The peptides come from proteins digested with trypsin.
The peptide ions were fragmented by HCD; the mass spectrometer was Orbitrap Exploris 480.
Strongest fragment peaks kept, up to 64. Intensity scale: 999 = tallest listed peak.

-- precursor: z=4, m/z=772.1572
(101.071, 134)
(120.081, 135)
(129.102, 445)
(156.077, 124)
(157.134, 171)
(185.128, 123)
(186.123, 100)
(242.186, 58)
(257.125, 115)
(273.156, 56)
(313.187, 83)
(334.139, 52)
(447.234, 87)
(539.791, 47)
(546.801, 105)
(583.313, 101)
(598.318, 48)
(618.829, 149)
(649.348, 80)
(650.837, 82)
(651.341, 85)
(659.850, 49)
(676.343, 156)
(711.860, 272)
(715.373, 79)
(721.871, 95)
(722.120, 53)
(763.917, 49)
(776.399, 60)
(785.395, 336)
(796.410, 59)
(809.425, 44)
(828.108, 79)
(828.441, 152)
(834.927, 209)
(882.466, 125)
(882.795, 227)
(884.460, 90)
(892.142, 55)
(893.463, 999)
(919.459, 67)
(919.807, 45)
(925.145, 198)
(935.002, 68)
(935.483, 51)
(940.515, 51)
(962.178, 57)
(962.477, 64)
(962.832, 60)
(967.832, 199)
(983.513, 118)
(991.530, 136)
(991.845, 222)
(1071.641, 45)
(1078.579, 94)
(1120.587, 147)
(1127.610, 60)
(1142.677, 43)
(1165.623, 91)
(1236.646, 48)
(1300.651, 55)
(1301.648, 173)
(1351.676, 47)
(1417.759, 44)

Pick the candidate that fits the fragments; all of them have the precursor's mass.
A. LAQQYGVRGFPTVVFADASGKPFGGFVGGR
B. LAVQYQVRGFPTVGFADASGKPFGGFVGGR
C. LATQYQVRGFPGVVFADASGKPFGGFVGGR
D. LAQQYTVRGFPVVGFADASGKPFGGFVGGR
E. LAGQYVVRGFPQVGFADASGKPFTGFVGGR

A, sequence LAQQYGVRGFPTVVFADASGKPFGGFVGGR. Matching b and y ions: 26 for A, 18 for B, 21 for C, 21 for D and 3 for E.

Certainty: 99%
What each peak is: 649.348 (y7), 796.410 (y8), 893.463 (y9), 447.234 (y9²⁺), 1078.579 (y11), 539.791 (y11²⁺), 1165.623 (y12), 583.313 (y12²⁺), 1236.646 (y13), 618.829 (y13²⁺), 1351.676 (y14), 676.343 (y14²⁺), 711.860 (y15²⁺), 785.395 (y16²⁺), 834.927 (y17²⁺), 884.460 (y18²⁺), 983.513 (y20²⁺), 828.108 (y25³⁺), 882.466 (y26³⁺), 925.145 (y27³⁺), 967.832 (y28³⁺), 185.128 (b2), 313.187 (b3), 1120.587 (b10), 659.850 (b12²⁺), 1417.759 (b13), 650.837 (b12-H2O²⁺), 651.341 (b12-NH3²⁺), 157.134 (a2), 186.123 (GK internal), 257.125 (QQ internal), 273.156 (SGK internal), 334.139 (FAD internal), 101.071 (imm(Q)), 120.081 (imm(F)), 828.441 (y25³⁺+i), 882.795 (y26³⁺+i)